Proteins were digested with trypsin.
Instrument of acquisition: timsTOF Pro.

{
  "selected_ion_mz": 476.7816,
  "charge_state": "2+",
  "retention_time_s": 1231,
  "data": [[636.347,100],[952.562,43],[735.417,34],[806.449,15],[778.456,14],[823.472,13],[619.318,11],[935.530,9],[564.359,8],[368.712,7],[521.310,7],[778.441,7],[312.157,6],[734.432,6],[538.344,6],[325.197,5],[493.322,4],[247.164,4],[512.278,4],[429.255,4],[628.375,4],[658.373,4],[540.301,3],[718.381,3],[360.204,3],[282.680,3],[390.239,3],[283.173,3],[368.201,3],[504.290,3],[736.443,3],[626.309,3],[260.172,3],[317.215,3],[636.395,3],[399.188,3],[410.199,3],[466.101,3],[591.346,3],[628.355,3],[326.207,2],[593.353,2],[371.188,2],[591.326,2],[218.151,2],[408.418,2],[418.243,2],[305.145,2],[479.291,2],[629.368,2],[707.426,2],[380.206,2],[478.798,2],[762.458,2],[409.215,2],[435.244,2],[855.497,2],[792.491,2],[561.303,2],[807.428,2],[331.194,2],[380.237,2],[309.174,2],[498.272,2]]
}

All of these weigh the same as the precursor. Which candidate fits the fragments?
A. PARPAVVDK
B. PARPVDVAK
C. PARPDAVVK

Answer: B

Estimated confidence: confident
Labelled peaks: b6 636.347, b7 735.417, b8 806.449, a8 778.456, b6-NH3 619.318, b5 521.310, int(PVD) 312.157, b3 325.197, a5 493.322, y6 628.375, b7-NH3 718.381, b5-NH3 504.290, y3 317.215, y2 218.151, y8 855.497